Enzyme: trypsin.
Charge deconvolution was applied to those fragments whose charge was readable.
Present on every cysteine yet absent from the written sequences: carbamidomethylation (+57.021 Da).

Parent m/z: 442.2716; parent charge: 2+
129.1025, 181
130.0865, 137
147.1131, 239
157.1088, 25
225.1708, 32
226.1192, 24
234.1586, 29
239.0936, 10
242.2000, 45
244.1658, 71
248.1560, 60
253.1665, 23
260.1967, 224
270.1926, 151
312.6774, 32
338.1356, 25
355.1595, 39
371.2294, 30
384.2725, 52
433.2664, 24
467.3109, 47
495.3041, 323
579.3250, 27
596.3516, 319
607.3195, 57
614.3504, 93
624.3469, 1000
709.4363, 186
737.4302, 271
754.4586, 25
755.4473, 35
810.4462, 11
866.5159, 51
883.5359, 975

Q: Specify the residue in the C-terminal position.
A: K = lysine.

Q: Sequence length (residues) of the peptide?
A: A total of 7 residues.

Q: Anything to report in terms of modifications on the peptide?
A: No modifications to list.

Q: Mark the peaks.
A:
- 147.1131: y1 +K
- 260.1967: y2 +L
- 614.3504: y5 +PQE
- 270.1926: b2 +RI
- 495.3041: b4 +PQ
- 248.1560: b4^2
- 624.3469: b5 +E
- 312.6774: b5^2
- 737.4302: b6 +L
- 129.1025: y1-H2O
- 130.0865: y1-NH3
- 371.2294: y3-H2O
- 253.1665: b2-NH3
- 607.3195: b5-NH3
- 242.2000: a2
- 467.3109: a4
- 596.3516: a5
- 709.4363: a6
- 433.2664: precursor-H2O^2
- 883.5359: precursor
- 226.1192: internal PQ
- 355.1595: internal PQE

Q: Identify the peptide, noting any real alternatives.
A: RIPQELK - probable, 90%

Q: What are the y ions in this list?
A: y1, y2 and y5.

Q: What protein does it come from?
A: 3'(2'),5'-bisphosphate nucleotidase 1 (LOC118275280, A0A9R0DDB1, Spodoptera frugiperda), residues 333 to 339; it is shared, with other genes numbering 3.

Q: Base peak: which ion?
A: The m/z 624.3469 peak is b5, meaning the first 5 residues (RIPQE), charge 1+.